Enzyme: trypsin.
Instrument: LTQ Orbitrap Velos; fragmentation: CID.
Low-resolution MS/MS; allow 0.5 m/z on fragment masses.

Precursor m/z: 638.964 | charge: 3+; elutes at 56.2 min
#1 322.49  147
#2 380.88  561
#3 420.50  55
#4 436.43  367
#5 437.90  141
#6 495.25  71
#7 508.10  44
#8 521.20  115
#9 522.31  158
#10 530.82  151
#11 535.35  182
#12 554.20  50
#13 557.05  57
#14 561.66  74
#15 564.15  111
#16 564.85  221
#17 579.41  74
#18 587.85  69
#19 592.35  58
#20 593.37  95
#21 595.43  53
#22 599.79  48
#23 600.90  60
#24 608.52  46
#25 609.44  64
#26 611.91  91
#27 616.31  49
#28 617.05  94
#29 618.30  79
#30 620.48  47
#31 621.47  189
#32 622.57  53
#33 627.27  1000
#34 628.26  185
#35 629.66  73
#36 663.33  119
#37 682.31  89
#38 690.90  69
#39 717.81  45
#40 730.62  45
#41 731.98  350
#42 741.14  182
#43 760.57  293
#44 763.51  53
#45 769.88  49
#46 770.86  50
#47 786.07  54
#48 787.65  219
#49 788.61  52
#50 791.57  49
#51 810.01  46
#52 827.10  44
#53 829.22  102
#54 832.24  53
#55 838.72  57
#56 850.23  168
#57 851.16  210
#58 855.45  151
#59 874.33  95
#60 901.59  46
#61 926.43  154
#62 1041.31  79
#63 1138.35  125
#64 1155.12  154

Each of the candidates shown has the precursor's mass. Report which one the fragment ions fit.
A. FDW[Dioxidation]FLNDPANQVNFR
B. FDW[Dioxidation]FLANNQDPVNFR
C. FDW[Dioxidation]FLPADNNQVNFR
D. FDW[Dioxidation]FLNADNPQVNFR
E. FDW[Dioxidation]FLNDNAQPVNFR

Choice D, FDW[Dioxidation]FLNADNPQVNFR. Match counts for b and y ions: 12 for A, 11 for B, 11 for C, 19 for D and 13 for E.

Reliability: 85%
Peaks accounted for:
* 380.88 = y6++
* 436.43 = y3
* 760.57 = y6
* 535.35 = y4
* 926.43 = b7
* 530.82 = y9++
* 855.45 = b6
* 437.90 = y7++
* 663.33 = y5
* 521.20 = b8++
* 874.33 = y7
* 495.25 = y8++
* 587.85 = y10++
* 690.90 = b11++
* 717.81 = y12++
* 827.10 = y13++